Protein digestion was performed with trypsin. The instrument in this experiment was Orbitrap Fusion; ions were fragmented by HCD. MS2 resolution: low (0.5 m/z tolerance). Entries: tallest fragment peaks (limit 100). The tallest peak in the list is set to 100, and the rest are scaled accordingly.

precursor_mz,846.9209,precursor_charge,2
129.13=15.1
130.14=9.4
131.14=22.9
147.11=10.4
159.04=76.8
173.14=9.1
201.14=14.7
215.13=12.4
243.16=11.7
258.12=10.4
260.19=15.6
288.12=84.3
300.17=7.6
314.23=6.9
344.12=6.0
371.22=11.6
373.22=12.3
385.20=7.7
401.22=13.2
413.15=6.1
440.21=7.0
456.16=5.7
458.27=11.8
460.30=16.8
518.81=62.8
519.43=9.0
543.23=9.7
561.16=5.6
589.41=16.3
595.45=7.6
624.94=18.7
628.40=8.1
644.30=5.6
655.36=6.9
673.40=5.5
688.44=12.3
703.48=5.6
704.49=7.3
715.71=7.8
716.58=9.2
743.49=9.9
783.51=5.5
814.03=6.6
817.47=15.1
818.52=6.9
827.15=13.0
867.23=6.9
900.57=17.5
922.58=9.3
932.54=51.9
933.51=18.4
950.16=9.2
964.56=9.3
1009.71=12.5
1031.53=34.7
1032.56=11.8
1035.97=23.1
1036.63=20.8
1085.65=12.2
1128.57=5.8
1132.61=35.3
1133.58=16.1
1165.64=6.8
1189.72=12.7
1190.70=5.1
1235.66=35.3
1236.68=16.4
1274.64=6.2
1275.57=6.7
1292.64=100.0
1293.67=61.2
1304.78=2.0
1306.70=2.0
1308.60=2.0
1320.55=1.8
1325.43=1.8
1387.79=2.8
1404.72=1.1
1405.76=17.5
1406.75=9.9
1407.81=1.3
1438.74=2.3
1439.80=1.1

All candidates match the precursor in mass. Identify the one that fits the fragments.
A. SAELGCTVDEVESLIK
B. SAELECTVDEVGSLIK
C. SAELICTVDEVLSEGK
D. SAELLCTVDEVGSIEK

A, SAELGCTVDEVESLIK.

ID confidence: 99%
Labelled peaks: y(12) at 1292.64; b(3) at 288.12; b(2) at 159.04; y(12) iso1 at 1293.67; y(8) at 932.54; y(10) at 1132.61; y(11) at 1235.66; y(9) at 1031.53; a(2) at 131.14; y(8) iso1 at 933.51; y(13) at 1405.76; y(4) at 460.30; y(11) iso1 at 1236.68; y(5) at 589.41; y(10) iso1 at 1133.58; y(2) at 260.19; y(7) at 817.47; y(1)-H2O at 129.13; b(4) at 401.22; y(6) at 688.44; y(3) or a(4) at 373.22; y(9) iso1 at 1032.56; b(5) at 458.27; y(2)-NH3 at 243.16; y(1) at 147.11; y(13) iso1 at 1406.75; b(6)-H2O at 543.23; b(5)-H2O at 440.21; y(7) iso1 at 818.52; y(12)-NH3 at 1275.57; y(12)-H2O at 1274.64; b(7)-H2O at 644.30; y(13)++ at 703.48; b(6) at 561.16; y(13)-H2O at 1387.79; b(13) at 1320.55